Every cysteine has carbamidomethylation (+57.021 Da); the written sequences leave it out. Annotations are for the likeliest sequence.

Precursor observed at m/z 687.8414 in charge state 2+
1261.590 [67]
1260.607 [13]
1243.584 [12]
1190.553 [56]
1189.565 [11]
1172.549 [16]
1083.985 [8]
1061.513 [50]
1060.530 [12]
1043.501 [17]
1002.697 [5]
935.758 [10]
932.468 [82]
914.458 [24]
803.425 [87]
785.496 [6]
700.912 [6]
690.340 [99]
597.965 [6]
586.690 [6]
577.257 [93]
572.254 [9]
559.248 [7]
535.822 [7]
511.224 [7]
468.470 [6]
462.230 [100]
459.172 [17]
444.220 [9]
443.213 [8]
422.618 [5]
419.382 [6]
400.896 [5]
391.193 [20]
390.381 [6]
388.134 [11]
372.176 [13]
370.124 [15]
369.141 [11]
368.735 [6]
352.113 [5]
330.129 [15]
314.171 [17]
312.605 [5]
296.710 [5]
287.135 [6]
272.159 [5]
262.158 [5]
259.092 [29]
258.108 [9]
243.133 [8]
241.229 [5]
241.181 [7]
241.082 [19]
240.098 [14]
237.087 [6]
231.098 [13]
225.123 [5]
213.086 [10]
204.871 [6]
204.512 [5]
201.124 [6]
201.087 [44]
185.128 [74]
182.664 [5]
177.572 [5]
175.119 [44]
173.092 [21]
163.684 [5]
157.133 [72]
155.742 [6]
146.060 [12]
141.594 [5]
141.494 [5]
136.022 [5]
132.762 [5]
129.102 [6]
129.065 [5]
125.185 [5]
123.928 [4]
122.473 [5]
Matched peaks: [(175.119, "y1 +R"), (391.193, "y3 +SE"), (462.230, "y4 +A"), (577.257, "y5 +D"), (690.340, "y6 +L"), (803.425, "y7 +L"), (932.468, "y8 +E"), (1061.513, "y9 +Q(+0.98)"), (1190.553, "y10 +E"), (1261.590, "y11 +A"), (185.128, "b2 +IA"), (314.171, "b3 +E"), (443.213, "b4 +Q(+0.98)"), (572.254, "b5 +E"), (287.135, "y2-NH3"), (444.220, "y4-H2O"), (559.248, "y5-H2O"), (914.458, "y8-H2O"), (1043.501, "y9-H2O"), (1172.549, "y10-H2O"), (1243.584, "y11-H2O"), (157.133, "a2"), (173.092, "internal-AE-CO"), (201.087, "internal-AE"), (225.123, "internal-EL-H2O"), (231.098, "internal-EQ(+0.98)-CO"), (241.082, "internal-EQ(+0.98)-H2O"), (243.133, "internal-EL"), (259.092, "internal-EQ(+0.98)"), (330.129, "internal-AEQ(+0.98)"), (370.124, "internal-EQ(+0.98)E-H2O"), (372.176, "internal-Q(+0.98)EL"), (388.134, "internal-EQ(+0.98)E"), (459.172, "internal-AEQ(+0.98)E")]
Rank 1: IAEQ(+0.98)ELLDASER
Conf.: very high
Mods: deamidation on Q4
Molecular formula: C57H95N15O24
Monoisotopic mass: 1373.6674 Da
Error: +0.6 ppm
Intensity explained: 79%
Bonds covered: 10 of 11
Observed mass: 1373.668 Da
Order not fixed by the main ion series: S10-E11

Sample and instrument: The sample material stems from Homo sapiens. Experimental condition: clinical group: histologically normal; time: adult; material: esophagus; extract: basic reversed-phase peptide fractionation; method: basic reversed-phase fractionation, LTQ Orbitrap Elite; fraction: 11. Protein digestion was performed with trypsin. Fragmentation method: HCD.